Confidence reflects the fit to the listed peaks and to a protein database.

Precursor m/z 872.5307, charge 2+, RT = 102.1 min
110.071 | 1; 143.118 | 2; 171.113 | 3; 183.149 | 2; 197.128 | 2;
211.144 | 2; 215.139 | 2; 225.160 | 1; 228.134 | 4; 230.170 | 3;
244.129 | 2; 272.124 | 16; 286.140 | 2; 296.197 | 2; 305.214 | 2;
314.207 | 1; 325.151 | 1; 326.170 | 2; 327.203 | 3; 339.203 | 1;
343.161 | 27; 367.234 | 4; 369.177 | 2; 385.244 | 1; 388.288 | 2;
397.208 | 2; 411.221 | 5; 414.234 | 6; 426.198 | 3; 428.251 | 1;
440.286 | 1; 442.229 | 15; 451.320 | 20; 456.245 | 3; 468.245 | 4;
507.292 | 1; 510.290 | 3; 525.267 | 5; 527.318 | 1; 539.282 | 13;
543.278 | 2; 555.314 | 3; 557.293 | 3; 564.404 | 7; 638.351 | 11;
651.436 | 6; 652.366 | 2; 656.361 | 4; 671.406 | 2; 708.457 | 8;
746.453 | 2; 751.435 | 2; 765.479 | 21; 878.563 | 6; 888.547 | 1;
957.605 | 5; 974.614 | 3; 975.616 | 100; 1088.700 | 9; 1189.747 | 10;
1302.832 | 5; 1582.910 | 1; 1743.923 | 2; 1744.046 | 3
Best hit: DGVAVITLPLGGSIK[+304.2071] [confident]
Precursor mass error: +0.1 ppm
Matched intensity: 80%
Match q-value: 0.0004
From protein: Dmx-like 2 (Dmxl2, F1M3W5)
Residues: 1211-1225
Protein's organism: Rattus norvegicus
Residues whose order the peaks leave open: D1-V3
Peak labels:
143.118,int. VA-CO
171.113,int. VA
183.149,int. LP-CO
197.128,int. IT-H2O
211.144,int. LP
215.139,int. IT
228.134,int. GVA
244.129,a3
272.124,b3
296.197,int. VIT-H2O
305.214,intact tag
314.207,int. VIT
325.151,b4-H2O
327.203,int. GVAV
343.161,b4
385.244,int. AVIT
414.234,a5
442.229,b5
451.320,y1
527.318,a6
555.314,b6
564.404,y2
638.351,b7-H2O
651.436,y3
656.361,b7
708.457,y4
751.435,b8-H2O
765.479,y5
878.563,y6
957.605,y7-H2O
975.616,y7
1088.700,y8
1189.747,y9
1302.832,y10
1744.046,precursor

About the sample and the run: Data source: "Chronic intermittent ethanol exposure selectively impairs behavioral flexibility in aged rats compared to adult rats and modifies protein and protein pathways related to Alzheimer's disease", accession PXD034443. Sample organism: Rattus norvegicus. Experimental condition: material: hippocampus; time: young adult (8 weeks old at start); tmt mix: ethanol gavage and water gavage rats; fraction: 8. The digesting enzyme was trypsin. Tandem mass spectra were obtained on Q Exactive HF.